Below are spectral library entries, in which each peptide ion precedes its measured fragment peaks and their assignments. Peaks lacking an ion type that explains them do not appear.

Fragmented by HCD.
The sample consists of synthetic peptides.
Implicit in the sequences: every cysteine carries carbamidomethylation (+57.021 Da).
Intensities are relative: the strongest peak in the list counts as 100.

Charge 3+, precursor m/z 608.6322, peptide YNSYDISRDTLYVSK
136.076 / 100% (Imm-Y)
234.145 / 27% (y2)
129.102 / 11% (y1-H2O)
147.113 / 10% (y1)
278.113 / 7% (b2)
261.087 / 7% (b2-NH3)
333.213 / 7% (y3)
216.134 / 6% (y2-H2O)
130.086 / 5% (y1-NH3)
773.891 / 4% (y13(2+))
648.844 / 4% (y11(2+))
591.332 / 3% (y10(2+))
496.278 / 3% (y4)
1328.610 / 2% (b11)
250.119 / 2% (a2)
348.118 / 2% (b3-NH3)
366.129 / 2% (internal-SYD)
1311.588 / 2% (b11-NH3)
202.082 / 2% (internal-NS)
830.913 / 2% (y14(2+))
347.135 / 2% (b3-H2O)
822.401 / 2% (y14-NH3(2+))
Confidence: 99%